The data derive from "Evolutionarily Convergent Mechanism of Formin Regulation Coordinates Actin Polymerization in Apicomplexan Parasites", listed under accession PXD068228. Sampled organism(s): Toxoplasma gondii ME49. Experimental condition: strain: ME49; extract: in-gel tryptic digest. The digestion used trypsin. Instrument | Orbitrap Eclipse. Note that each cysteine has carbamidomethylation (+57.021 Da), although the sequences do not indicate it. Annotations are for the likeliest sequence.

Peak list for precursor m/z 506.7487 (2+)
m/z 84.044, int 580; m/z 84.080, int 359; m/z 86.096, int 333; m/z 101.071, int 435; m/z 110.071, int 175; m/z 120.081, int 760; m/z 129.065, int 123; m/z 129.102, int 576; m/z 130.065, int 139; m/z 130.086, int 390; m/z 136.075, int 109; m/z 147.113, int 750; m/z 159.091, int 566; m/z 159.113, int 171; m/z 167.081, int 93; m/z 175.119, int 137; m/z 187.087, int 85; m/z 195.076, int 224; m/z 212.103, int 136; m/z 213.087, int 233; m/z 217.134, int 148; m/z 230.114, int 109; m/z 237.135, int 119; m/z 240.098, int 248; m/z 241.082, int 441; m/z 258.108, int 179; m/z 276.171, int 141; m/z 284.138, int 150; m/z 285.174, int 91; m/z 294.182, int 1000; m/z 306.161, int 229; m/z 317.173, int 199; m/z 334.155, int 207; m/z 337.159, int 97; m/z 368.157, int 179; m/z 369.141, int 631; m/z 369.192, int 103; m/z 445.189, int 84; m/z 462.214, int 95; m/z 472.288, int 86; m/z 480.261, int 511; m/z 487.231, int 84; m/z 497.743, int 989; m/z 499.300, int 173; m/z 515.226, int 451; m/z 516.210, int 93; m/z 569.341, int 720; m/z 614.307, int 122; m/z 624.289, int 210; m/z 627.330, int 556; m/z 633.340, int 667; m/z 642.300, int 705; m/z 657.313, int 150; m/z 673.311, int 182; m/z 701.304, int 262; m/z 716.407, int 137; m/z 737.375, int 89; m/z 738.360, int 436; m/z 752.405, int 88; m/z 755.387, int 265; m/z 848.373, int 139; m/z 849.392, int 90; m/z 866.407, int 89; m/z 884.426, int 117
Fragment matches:
* 84.044 = imm(E-18)
* 84.080 = imm(K-17)
* 101.071 = a1
* 120.081 = imm(F)
* 129.102 = y1-18
* 130.086 = y1-17
* 147.113 = y1
* 159.091 = imm(W)
* 230.114 = a2
* 240.098 = b2-18
* 241.082 = b2-17
* 258.108 = b2
* 276.171 = y2-18
* 294.182 = y2
* 306.161 = internal FW-28
* 334.155 = internal FW
* 368.157 = b3-18
* 369.141 = b3-17
* 462.214 = internal QFW
* 480.261 = y3
* 497.743 = precursor-18(2+)
* 515.226 = b4-18
* 516.210 = b4-17
* 627.330 = y4
* 701.304 = b5-18
* 738.360 = y5-17
* 755.387 = y5
* 848.373 = b6-18
* 884.426 = y6
Top hit: QEQFWFK
Confidence in the match: 99%
Modified residues: none | Matched intensity: 64% | Cleavages seen: 6 of 6 | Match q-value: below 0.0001 | Protein: Crooked neck family 1 protein isoform 2, putative (TGME49_269200, S8EY47) | Location: 164-170 | Taxon: Toxoplasma gondii | Neutral mass: 1011.483 Da | Residues the ladder does not order: none